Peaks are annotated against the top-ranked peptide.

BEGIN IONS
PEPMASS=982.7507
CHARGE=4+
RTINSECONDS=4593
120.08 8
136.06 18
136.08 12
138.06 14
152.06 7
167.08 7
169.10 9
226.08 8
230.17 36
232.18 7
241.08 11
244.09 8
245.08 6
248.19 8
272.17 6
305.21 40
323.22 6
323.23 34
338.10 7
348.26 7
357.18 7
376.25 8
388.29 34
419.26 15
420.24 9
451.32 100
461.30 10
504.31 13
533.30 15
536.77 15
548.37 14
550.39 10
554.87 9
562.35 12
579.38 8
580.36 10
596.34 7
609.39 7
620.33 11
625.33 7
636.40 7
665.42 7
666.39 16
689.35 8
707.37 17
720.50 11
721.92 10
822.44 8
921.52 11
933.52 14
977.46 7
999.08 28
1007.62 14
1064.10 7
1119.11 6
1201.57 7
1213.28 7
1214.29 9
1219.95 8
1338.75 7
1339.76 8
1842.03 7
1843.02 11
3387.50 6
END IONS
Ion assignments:
m/z 451.32: y1
m/z 720.50: y3
m/z 1007.62: y6
m/z 504.31: y6²⁺
m/z 1338.75: y9
m/z 999.08: y12²⁺
m/z 666.39: y12³⁺
m/z 419.26: b1
m/z 533.30: b2
m/z 620.33: b3
m/z 707.37: b4
m/z 1119.11: y14-H2O²⁺
m/z 689.35: b4-H2O
m/z 977.46: b7-H3PO4
m/z 357.18: int NIE
m/z 305.21: tag ion
m/z 1339.76: y9 13C
First choice: (tmtpro)-NNSSSS(ph)NIENELEEPK(tmtpro)ETTEGTELRK(tmtpro) - tentative; (tmtpro)-NNSSS(ph)SNIENELEEPK(tmtpro)ETTEGTELRK(tmtpro) - doubtful
Protein match: ATPase family AAA domain-containing protein 2 (Atad2, Q8CDM1)
Taxon: Mus musculus
Neutral mass: 3926.974 Da

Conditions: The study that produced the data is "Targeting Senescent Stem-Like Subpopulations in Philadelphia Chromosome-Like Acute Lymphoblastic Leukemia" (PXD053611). The sample was sourced from Mus musculus. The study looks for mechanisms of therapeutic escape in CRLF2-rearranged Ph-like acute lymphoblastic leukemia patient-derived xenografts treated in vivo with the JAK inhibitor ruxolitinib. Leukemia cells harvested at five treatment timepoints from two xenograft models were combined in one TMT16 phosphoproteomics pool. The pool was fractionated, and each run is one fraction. Sample details: run type: fraction series; material: leukemia cells from xenograft; health: CRLF2-rearranged Ph-like B-cell acute lymphoblastic leukemia; treatment: ruxolitinib in vivo; extract: TiO2 phosphopeptide enrichment; mixed channels: ruxolitinib 0, 3, 7, 28, 56 days in two xenograft models; fraction: 10. Cleavage enzyme: trypsin. Spectra from Q Exactive HF, fragmentation method HCD.